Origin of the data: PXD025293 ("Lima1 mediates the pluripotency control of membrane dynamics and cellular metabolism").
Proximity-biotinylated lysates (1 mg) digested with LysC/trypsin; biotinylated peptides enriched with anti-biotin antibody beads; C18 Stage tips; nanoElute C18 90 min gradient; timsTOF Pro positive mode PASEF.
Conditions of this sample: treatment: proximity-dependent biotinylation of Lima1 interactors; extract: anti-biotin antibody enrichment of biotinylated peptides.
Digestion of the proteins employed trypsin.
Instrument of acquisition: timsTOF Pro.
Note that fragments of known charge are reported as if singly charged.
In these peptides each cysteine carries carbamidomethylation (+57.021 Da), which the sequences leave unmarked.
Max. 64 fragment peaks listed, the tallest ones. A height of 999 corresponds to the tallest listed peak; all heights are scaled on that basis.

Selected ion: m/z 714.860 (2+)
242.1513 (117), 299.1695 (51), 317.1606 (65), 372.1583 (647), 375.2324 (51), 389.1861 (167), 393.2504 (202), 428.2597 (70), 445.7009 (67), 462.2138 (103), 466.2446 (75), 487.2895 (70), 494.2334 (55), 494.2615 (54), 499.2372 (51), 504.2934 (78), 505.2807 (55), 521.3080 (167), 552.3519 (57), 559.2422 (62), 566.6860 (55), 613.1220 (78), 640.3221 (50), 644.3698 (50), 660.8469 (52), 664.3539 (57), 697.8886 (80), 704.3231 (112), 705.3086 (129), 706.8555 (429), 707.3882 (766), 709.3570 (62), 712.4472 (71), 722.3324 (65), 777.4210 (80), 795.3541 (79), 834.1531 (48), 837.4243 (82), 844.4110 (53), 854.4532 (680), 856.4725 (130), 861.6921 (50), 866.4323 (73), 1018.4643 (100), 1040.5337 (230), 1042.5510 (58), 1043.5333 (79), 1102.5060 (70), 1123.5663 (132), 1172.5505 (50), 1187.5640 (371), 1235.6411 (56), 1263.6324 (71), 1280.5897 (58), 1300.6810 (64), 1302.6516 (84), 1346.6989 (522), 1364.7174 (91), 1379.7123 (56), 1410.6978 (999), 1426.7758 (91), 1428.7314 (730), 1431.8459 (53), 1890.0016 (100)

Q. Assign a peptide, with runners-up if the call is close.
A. QIM[+15.9949]WFWQFVK - high

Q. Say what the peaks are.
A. b2 at 242.1513 | b3-NH3 at 372.1583 | b3 at 389.1861 | y3 at 393.2504 | internal FWQ at 462.2138 | y4 at 521.3080 | b5-H2O at 704.3231 | b5-NH3 at 705.3086 | y5 at 707.3882 | b5 at 722.3324 | y6-NH3 at 837.4243 | b6-CH4SO at 844.4110 | y6 at 854.4532 | b7-H2O at 1018.4643 | y7 at 1040.5337 | y8-CH4SO at 1123.5663 | y8 at 1187.5640

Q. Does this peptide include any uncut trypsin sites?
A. It has none.